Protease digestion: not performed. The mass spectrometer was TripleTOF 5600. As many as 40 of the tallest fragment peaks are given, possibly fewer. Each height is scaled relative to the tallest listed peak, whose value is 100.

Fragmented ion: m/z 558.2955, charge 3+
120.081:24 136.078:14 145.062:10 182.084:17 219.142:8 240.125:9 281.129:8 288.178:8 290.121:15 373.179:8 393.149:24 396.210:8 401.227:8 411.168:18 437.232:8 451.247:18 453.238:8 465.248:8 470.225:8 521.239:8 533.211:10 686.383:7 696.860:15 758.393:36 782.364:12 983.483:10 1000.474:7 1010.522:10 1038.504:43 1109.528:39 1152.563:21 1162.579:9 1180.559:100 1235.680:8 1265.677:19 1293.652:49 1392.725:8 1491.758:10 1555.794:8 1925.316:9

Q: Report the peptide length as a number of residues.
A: Residue count: 15.

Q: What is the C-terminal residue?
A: Tyrosine, i.e. Y.

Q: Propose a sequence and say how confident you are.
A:
  APMYYRGAQAAIVVY [0.99]

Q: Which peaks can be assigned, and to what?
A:
| m/z | ion |
|---|---|
| 136.078 | immonium Y |
| 182.084 | y1 |
| 696.860 | b13^2 |
| 782.364 | b6 |
| 1038.504 | b9 |
| 1109.528 | b10 |
| 1152.563 | a11 |
| 1162.579 | b11-H2O |
| 1180.559 | b11 |
| 1293.652 | b12 |
| 1392.725 | b13 |
| 1491.758 | b14 |

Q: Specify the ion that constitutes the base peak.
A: The signal at m/z 1180.559 is annotated b11: the first 11 residues (APMYYRGAQAA), charge 1+.

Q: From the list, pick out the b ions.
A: b6, b9, b10, b11, b12, b13 and b14.

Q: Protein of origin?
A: Ras-related protein Rab-5A (RAB5A, P20339), residues 86 to 100 (shared; other genes: 2).